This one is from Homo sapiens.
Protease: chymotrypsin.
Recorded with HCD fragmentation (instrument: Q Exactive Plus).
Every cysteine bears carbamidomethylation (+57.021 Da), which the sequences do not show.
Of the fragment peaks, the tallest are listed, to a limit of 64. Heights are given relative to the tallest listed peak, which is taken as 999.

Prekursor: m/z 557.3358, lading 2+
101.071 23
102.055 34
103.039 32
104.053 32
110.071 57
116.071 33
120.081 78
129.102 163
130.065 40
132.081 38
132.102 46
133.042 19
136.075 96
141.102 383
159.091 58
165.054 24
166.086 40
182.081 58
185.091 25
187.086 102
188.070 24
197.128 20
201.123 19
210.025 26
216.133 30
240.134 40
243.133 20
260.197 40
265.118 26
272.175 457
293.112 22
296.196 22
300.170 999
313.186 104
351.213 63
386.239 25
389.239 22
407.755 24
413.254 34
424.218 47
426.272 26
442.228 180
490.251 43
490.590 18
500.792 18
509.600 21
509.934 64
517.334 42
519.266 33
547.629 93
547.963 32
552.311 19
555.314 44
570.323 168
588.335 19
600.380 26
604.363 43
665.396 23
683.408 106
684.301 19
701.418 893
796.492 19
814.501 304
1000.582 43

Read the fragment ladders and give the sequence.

Precursor m/z 557.3358, charge 2+, neutral mass 1112.657 Da.

Start at 19.018 (water plus a proton) and follow the y series from the C-terminus:
y1 132.102: +113.084 = L/I
y2 260.197: +128.095 = K
y3 389.239: +129.042 = E
y4 517.334: +128.095 = K
y5 604.363: +87.029 = S
y6 701.418: +97.055 = P
y7 814.501: +113.083 = L/I
y8 1000.582: +186.081 = W
Whole peptide (MH+) minus the last y ion: 113.08 = L/I

b series, N-terminal end first, starting from the mass of a proton (1.007):
b2 300.170: +299.163 = a gap, perhaps L/I + W
b3 413.254: +113.084 = L/I

Sequence matched: IWIPSKEKL (theoretical mass 1112.659 Da). These steps cannot tell L from I.

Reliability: 0.99
Marked peaks:
132.102,y1
260.197,y2
389.239,y3
517.334,y4
604.363,y5
701.418,y6
351.213,y6^2
814.501,y7
407.755,y7^2
1000.582,y8
500.792,y8^2
300.170,b2
413.254,b3
683.408,y6-H2O
796.492,y7-H2O
272.175,a2
185.091,internal PS
216.133,internal SK
313.186,internal PSK
386.239,internal KEK
426.272,internal IPSK
442.228,internal PSKE
570.323,internal PSKEK
102.055,immonium E
159.091,immonium W